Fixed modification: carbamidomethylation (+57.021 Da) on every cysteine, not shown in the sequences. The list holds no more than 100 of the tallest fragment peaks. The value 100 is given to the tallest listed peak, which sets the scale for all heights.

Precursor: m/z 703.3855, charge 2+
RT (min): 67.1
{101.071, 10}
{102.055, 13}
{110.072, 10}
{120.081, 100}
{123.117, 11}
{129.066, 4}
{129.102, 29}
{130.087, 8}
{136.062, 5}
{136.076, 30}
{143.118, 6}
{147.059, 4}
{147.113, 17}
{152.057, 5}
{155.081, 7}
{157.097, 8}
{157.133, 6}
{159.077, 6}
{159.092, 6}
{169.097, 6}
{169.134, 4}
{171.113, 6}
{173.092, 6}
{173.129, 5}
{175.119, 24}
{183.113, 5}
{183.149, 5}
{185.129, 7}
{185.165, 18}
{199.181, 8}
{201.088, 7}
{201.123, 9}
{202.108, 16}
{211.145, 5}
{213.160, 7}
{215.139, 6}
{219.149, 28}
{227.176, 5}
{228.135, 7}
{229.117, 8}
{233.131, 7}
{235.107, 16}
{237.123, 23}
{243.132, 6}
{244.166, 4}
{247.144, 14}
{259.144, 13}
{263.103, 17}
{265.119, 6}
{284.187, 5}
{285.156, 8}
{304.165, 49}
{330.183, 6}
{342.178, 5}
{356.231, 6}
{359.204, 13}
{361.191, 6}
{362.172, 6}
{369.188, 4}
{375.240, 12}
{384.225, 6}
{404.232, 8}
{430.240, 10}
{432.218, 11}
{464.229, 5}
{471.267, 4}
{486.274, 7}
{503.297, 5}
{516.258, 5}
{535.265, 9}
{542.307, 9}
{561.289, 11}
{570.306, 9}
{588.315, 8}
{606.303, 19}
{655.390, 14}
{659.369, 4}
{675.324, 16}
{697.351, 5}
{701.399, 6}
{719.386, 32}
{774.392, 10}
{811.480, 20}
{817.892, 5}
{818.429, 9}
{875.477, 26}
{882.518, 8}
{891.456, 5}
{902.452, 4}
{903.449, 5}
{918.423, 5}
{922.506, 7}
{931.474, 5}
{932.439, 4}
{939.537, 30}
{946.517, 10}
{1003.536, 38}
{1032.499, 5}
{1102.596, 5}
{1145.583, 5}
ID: VGFVGAGVIAAAM[Oxidation]AR (prob. 99%)
Modifications: oxidation on M13 | Elemental formula: C62H104N18O17S | Monoisotopic mass: 1404.7548 Da | Mass error: +1.2 ppm | Explained intensity: 42% | Bonds covered: 11 of 14 | Taxon: Ectocarpus siliculosus | Measured neutral mass: 1404.756 Da
Ions assigned: imm. F = 120.081, a2 = 129.102, b2 = 157.097, y1 = 175.119, int VGA = 228.135, int VGAG = 285.156, b3 = 304.165, y4 = 464.229, y5-CH4SO = 471.267, y5 = 535.265, y6-CH4SO = 542.307, b7-H2O = 570.306, b7 = 588.315, y6 = 606.303, y7-CH4SO = 655.390, y7 = 719.386, y9-CH4SO = 811.480, y9 = 875.477, y10-CH4SO = 882.518, y11-CH4SO = 939.537, y10 = 946.517, y11 = 1003.536, y12 = 1102.596

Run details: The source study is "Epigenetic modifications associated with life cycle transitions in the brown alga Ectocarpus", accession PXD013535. Species sampled: Ectocarpus siliculosus. Proteins were proteolysed with trypsin. How were the spectra acquired? On Q Exactive HF-X, using HCD.